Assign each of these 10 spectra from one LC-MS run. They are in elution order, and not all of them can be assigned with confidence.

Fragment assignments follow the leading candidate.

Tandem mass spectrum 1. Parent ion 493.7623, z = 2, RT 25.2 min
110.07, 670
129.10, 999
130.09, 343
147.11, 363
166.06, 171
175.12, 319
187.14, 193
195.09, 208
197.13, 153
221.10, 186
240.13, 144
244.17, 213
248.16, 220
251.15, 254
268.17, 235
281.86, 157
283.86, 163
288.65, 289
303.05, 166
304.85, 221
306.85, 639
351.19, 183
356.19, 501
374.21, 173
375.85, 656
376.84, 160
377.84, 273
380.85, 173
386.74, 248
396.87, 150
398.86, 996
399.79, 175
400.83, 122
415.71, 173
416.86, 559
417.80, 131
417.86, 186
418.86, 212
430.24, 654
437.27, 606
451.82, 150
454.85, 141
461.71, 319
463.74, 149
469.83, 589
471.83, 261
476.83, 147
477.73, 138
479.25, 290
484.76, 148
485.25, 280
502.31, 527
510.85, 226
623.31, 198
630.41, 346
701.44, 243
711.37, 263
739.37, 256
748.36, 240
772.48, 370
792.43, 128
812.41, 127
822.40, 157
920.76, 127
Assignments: 147.11 -> y_1, 248.16 -> y_2, 792.43 -> y_6, 195.09 -> b_2, 351.19 -> b_3, 479.25 -> b_4, 240.13 -> b_4(2+), 288.65 -> b_5(2+), 739.37 -> b_6, 129.10 -> y_1-18, 130.09 -> y_1-17, 822.40 -> b_7-18, 711.37 -> a_6, 484.76 -> parent-18(2+), 485.25 -> parent-17(2+), 110.07 -> imm(H)
Peptide matches:
* GHRQPYTK: secure, 98%
Molecular formula: C43H67N15O12; Precursor neutral mass: 985.510 Da

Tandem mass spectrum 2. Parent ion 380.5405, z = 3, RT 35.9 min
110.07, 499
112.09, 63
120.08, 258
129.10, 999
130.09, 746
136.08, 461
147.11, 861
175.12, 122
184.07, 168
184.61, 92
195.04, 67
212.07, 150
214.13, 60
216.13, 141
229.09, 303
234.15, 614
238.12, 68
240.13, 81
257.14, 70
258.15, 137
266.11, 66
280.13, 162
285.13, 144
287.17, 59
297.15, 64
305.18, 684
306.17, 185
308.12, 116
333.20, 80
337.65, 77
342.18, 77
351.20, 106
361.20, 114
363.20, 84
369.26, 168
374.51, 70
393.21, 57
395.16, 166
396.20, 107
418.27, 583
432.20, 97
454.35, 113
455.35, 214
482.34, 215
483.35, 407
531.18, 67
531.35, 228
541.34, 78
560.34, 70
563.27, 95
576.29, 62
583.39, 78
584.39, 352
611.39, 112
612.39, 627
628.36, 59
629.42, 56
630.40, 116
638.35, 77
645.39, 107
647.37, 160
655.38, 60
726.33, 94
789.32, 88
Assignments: 147.11 -> y_1, 214.13 -> b_2, 361.20 -> b_3, 576.29 -> b_5, 129.10 -> y_1-18, 130.09 -> y_1-17, 280.13 -> b_5-17(2+), 333.20 -> a_3, 112.09 -> imm(R-17), 120.08 -> imm(F)
Peptide matches:
* RGFTNNFRK: uncertain, 60%
Precursor neutral mass: 1138.600 Da

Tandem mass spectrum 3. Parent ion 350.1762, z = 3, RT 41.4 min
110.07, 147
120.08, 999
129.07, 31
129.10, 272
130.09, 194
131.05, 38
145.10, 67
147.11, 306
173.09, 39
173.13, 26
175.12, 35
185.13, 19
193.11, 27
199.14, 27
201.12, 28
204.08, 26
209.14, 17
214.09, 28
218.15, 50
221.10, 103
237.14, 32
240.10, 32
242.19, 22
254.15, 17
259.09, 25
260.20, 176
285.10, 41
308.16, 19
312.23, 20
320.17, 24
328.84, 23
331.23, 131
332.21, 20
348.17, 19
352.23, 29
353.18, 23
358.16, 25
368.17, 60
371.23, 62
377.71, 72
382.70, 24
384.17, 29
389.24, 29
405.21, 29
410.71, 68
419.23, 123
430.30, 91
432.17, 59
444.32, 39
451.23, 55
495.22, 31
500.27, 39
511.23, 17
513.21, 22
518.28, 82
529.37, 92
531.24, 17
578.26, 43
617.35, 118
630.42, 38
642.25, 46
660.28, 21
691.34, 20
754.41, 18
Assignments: 147.11 -> y_1, 260.20 -> y_2, 389.24 -> y_3, 518.28 -> y_4, 617.35 -> y_5, 754.41 -> y_6, 377.71 -> y_6(2+), 451.23 -> y_7(2+), 432.17 -> b_3, 531.24 -> b_4, 660.28 -> b_5, 129.10 -> y_1-18, 130.09 -> y_1-17, 242.19 -> y_2-18, 371.23 -> y_3-18, 500.27 -> y_4-18, 419.23 -> y_7-64(2+), 368.17 -> b_3-64, 328.84 -> parent-64(3+), 209.14 -> int HV-28, 237.14 -> int HV, 259.09 -> int EE, 285.10 -> int M[Oxidation]H, 358.16 -> int VEE, 384.17 -> int M[Oxidation]HV, 495.22 -> int HVEE, 513.21 -> int M[Oxidation]HVE, 110.07 -> imm(H), 120.08 -> imm(F)
Peptide matches:
* FM[Oxidation]HVEELK: secure, 99%
Molecular formula: C47H73N11O14S; Precursor neutral mass: 1047.507 Da

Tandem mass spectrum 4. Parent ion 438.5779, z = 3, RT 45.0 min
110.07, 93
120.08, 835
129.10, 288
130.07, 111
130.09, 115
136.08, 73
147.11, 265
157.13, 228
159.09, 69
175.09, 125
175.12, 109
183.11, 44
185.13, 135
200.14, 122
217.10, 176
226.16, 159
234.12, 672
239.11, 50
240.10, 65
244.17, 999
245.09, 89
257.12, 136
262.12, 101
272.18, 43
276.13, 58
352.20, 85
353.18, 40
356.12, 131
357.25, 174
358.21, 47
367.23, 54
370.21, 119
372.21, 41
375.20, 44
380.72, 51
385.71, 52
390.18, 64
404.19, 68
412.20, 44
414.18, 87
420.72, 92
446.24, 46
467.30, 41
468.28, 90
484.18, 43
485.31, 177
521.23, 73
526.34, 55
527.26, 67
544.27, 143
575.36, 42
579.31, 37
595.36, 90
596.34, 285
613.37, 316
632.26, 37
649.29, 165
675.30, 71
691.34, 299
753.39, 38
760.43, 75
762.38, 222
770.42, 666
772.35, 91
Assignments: 175.12 -> y_1, 375.20 -> y_3, 446.24 -> y_4, 675.30 -> y_6, 526.34 -> b_5
Peptide matches:
* KVGQILNDAAER: probable, 90%
Molecular formula: C55H96N18O19; Precursor neutral mass: 1312.712 Da
Probable co-eluting peptide: NFQQLPK [z=2] - 147.11 -> y_1, 244.17 -> y_2, 262.12 -> b_2, 357.25 -> y_3, 390.18 -> b_3, 485.31 -> y_4, 613.37 -> y_5, 760.43 -> y_6

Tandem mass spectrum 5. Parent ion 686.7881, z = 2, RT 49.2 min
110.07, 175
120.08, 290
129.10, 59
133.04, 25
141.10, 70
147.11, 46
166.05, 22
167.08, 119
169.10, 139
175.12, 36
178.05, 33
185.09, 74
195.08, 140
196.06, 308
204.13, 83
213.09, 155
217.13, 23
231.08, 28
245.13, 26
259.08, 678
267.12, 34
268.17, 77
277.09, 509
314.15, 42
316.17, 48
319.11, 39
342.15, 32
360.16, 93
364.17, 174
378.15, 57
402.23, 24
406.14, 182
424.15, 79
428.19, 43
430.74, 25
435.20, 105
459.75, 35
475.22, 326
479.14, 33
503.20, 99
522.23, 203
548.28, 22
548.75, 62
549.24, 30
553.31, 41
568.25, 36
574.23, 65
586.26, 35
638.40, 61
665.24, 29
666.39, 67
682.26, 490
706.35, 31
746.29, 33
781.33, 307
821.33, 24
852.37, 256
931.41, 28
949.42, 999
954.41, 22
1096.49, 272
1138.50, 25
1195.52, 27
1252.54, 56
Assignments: 147.11 -> y_1, 204.13 -> y_2, 364.17 -> y_3, 435.20 -> y_4, 522.23 -> y_5, 682.26 -> y_6, 781.33 -> y_7, 852.37 -> y_8, 949.42 -> y_9, 475.22 -> y_9(2+), 1096.49 -> y_10, 548.75 -> y_10(2+), 277.09 -> b_2, 424.15 -> b_3, 129.10 -> y_1-18, 665.24 -> y_6-17, 931.41 -> y_9-18, 213.09 -> b_2-64, 259.08 -> b_2-18, 360.16 -> b_3-64, 406.14 -> b_3-18, 503.20 -> b_4-18, 574.23 -> b_5-18, 141.10 -> int PA-28, 169.10 -> int PA, 217.13 -> int FP-28, 245.13 -> int FP, 268.17 -> int PAV, 316.17 -> int FPA, 319.11 -> int C[Carbamidomethyl]SA, 428.19 -> int PAVC[Carbamidomethyl], 479.14 -> int C[Carbamidomethyl]SAC[Carbamidomethyl], 586.26 -> int PAVC[Carbamidomethyl]SA, 120.08 -> imm(F), 133.04 -> imm(C(cam))
Peptide matches:
* EM[Oxidation]FPAVC[Carbamidomethyl]SAC[Carbamidomethyl]GK: secure, 99%
Molecular formula: C56H89N15O19S3; Precursor neutral mass: 1371.562 Da

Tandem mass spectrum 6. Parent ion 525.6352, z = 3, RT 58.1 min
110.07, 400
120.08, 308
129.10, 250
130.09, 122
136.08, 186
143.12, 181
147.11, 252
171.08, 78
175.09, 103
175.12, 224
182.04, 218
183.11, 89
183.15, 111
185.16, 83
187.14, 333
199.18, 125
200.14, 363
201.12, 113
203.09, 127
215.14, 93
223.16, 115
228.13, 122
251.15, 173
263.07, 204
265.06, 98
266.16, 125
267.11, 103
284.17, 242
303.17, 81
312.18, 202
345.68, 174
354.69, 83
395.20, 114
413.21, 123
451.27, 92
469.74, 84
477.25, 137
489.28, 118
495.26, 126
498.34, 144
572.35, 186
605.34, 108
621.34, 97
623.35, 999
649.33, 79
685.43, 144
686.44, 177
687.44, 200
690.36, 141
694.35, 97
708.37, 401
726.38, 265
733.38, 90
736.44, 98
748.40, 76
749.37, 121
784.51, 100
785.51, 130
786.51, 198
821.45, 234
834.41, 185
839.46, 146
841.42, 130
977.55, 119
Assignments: 147.11 -> y_1, 284.17 -> y_2, 413.21 -> y_3, 623.35 -> y_5, 312.18 -> y_5(2+), 736.44 -> y_6, 251.15 -> b_2, 451.27 -> b_4, 726.38 -> b_7, 839.46 -> b_8, 129.10 -> y_1-18, 130.09 -> y_1-17, 266.16 -> y_2-18, 395.20 -> y_3-18, 605.34 -> y_5-18, 303.17 -> y_5-18(2+), 621.34 -> b_6-18, 708.37 -> b_7-18, 354.69 -> b_7-18(2+), 821.45 -> b_8-18, 223.16 -> a_2, 477.25 -> int PIEH, 110.07 -> imm(H)
Peptide matches:
* HISISTSLIPIEHK: secure, 99%
Molecular formula: C71H119N19O21; Precursor neutral mass: 1573.884 Da

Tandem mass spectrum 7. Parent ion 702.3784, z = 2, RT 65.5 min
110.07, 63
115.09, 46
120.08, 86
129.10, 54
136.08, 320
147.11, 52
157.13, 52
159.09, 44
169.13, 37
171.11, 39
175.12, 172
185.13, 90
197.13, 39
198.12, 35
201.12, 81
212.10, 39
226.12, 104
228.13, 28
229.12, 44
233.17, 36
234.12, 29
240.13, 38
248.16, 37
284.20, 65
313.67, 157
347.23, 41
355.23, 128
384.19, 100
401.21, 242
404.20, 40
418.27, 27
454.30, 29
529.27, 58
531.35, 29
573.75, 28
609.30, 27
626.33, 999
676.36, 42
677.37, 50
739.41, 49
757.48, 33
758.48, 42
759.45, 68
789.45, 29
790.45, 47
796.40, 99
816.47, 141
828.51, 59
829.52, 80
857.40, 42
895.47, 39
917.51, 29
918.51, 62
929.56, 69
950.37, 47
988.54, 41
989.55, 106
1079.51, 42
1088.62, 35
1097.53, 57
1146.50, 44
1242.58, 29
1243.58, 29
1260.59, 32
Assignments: 175.12 -> y_1, 759.45 -> y_6, 816.47 -> y_7, 929.56 -> y_8, 120.08 -> imm(F)
Peptide matches:
* VNNM[Oxidation]LGPFLNLR: probable, 90%
Molecular formula: C62H102N18O17S; Precursor neutral mass: 1402.742 Da
Probable co-eluting peptide: LAEVAQILEATSR [z=2] - 185.13 -> b_2, 676.36 -> y_6, 789.45 -> y_7, 917.51 -> y_8, 988.54 -> y_9

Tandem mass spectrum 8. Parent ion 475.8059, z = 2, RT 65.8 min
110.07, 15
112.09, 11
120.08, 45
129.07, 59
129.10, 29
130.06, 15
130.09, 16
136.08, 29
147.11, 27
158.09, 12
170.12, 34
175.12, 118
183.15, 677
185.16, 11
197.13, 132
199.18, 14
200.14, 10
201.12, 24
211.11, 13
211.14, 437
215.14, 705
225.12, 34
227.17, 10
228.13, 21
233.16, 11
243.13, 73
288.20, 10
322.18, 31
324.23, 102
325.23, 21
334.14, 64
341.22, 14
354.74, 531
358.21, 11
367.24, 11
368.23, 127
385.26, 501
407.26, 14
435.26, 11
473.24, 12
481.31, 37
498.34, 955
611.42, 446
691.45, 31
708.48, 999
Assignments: 175.12 -> y_1, 288.20 -> y_2, 385.26 -> y_3, 498.34 -> y_4, 611.42 -> y_5, 708.48 -> y_6, 354.74 -> y_6(2+), 243.13 -> b_2, 158.09 -> y_1-17, 367.24 -> y_3-18, 368.23 -> y_3-17, 481.31 -> y_4-17, 691.45 -> y_6-17, 225.12 -> b_2-18, 322.18 -> b_3-18, 435.26 -> b_4-18, 215.14 -> a_2, 183.15 -> int IP-28, 199.18 -> int IL-28, 211.14 -> int IP, 227.17 -> int IL, 324.23 -> int IPI, 112.09 -> imm(R-17)
Peptide matches:
* EIPILPLR: favoured, 75%
* ELPLLPLR: outside chance, 20%
Precursor neutral mass: 949.597 Da

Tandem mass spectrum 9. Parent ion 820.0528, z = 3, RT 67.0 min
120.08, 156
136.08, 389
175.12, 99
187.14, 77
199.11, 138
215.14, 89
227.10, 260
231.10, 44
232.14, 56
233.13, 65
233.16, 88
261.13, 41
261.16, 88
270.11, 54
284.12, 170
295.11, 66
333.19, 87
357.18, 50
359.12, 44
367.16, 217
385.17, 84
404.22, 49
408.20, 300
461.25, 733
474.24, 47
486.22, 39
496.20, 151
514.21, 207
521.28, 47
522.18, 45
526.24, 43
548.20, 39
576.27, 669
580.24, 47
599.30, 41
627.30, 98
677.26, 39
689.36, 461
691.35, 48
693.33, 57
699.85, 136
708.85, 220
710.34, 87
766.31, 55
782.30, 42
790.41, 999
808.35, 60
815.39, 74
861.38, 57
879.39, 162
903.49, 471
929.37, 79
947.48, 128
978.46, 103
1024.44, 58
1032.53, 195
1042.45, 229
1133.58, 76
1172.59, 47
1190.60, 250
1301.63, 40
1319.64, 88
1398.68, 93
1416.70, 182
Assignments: 175.12 -> y_1, 232.14 -> y_2, 333.19 -> y_3, 404.22 -> y_4, 461.25 -> y_5, 576.27 -> y_6, 689.36 -> y_7, 790.41 -> y_8, 903.49 -> y_9, 1032.53 -> y_10, 1133.58 -> y_11, 1190.60 -> y_12, 1319.64 -> y_13, 1416.70 -> y_14, 708.85 -> y_14(2+), 261.16 -> b_2, 408.20 -> b_3, 521.28 -> b_4, 693.33 -> b_6, 808.35 -> b_7, 879.39 -> b_8, 1042.45 -> b_9, 1172.59 -> y_12-18, 1301.63 -> y_13-18, 1398.68 -> y_14-18, 699.85 -> y_14-18(2+), 815.39 -> b_8-64, 861.38 -> b_8-18, 978.46 -> b_9-64, 1024.44 -> b_9-18, 233.16 -> a_2, 187.14 -> int IT-28, 199.11 -> int PE-28, 215.14 -> int IT, 227.10 -> int PE, 231.10 -> int TE, 233.13 -> int M[Oxidation]I-28, 261.13 -> int M[Oxidation]I, 284.12 -> int PEG, 295.11 -> int FM[Oxidation], 357.18 -> int IDGA, 359.12 -> int GDDA, 385.17 -> int PEGT, 514.21 -> int PEGTE, 627.30 -> int PEGTEI, 120.08 -> imm(F), 136.08 -> imm(Y)
Peptide matches:
* IFM[Oxidation]IGDDAYPEGTEITIDGATGR: secure, 99%
Molecular formula: C106H164N26O39S; Precursor neutral mass: 2457.137 Da

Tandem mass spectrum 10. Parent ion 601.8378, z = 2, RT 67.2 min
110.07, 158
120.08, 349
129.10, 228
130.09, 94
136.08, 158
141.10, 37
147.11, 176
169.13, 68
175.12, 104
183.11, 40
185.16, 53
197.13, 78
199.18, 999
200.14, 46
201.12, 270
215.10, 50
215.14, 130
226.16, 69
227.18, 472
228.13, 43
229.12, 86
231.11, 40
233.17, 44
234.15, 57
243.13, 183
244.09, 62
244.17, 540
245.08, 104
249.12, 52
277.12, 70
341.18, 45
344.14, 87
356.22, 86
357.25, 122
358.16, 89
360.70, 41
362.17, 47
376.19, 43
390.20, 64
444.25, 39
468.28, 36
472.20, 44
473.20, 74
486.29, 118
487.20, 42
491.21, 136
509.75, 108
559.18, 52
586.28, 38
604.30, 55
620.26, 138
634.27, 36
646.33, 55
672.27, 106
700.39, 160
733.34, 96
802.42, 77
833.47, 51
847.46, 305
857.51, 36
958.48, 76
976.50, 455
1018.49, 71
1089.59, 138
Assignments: 147.11 -> y_1, 244.17 -> y_2, 357.25 -> y_3, 486.29 -> y_4, 700.39 -> y_6, 847.46 -> y_7, 976.50 -> y_8, 1089.59 -> y_9, 227.18 -> b_2, 356.22 -> b_3, 129.10 -> y_1-18, 130.09 -> y_1-17, 226.16 -> y_2-18, 468.28 -> y_4-18, 199.18 -> a_2, 215.10 -> int VD, 215.14 -> int LE-28, 243.13 -> int LE, 245.08 -> int DE, 249.12 -> int EF-28, 277.12 -> int EF, 344.14 -> int VDE, 358.16 -> int DEL, 362.17 -> int FVD, 376.19 -> int EFV, 390.20 -> int LEF, 491.21 -> int EFVD, 120.08 -> imm(F)
Peptide matches:
* ILEFVDELPK: secure, 99%
Molecular formula: C57H91N11O17; Precursor neutral mass: 1201.661 Da

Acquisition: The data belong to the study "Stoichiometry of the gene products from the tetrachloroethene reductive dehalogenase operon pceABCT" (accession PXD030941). Species of origin: Dehalobacter restrictus. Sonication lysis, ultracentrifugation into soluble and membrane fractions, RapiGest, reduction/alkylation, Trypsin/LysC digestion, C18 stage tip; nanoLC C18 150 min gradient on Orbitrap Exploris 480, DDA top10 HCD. Digestion was done with trypsin. Acquired on Orbitrap Exploris 480 with HCD.